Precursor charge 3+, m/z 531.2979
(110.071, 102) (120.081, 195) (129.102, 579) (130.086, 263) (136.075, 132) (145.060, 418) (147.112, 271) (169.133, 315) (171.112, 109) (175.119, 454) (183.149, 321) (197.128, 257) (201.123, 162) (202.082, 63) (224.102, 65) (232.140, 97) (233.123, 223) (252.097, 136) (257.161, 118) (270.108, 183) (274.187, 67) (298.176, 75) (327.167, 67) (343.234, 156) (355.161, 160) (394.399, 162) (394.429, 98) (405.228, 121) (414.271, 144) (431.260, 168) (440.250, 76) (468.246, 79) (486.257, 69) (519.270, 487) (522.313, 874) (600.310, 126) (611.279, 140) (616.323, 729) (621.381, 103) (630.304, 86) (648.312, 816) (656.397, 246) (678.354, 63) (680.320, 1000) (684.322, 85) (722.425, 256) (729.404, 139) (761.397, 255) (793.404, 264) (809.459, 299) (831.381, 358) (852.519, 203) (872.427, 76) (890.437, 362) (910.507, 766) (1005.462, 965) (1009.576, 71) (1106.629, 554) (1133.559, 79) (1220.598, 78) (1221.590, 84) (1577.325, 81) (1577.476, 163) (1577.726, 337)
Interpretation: IGDSIPVTSTVPLHR, 99%
Calculated monoisotopic mass: 1590.8730 Da; Mass error: -0.7 ppm; Intensity explained: 25%; Cleavages seen: 9 of 14; Protein match: Titin (A0A5K4F423); Location: 5086-5100; Species: Schistosoma mansoni; Observed mass: 1590.872 Da
Peaks accounted for: 175.119 -> y(1) +R, 522.313 -> y(4) +PLH, 621.381 -> y(5) +V, 722.425 -> y(6) +T, 809.459 -> y(7) +S, 910.507 -> y(8) +T, 1009.576 -> y(9) +V, 1106.629 -> y(10) +P, 171.112 -> b(2) +IG, 486.257 -> b(5) +DSI, 355.161 -> b(4)-H2O, 468.246 -> b(5)-H2O, 298.176 -> SIP internal, 110.071 -> immonium H
Likely interfering peptide: SGGGLSKDEIENMVR, charge 3, m/z 531.26; its peaks: 145.060 -> b(2), 202.082 -> b(3), 274.187 -> y(2), 405.228 -> y(3), 519.270 -> y(4), 648.312 -> y(5), 761.397 -> y(6), 831.381 -> b(9), 890.437 -> y(7), 1005.462 -> y(8), 1133.559 -> y(9), 1220.598 -> y(10)

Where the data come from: The analysed material came from Schistosoma mansoni. Sample conditions: material: esophageal fragment of adult worm; time: adult, 45 days after mouse infection. The protease here was trypsin. Tandem mass spectra were obtained on Q Exactive HF.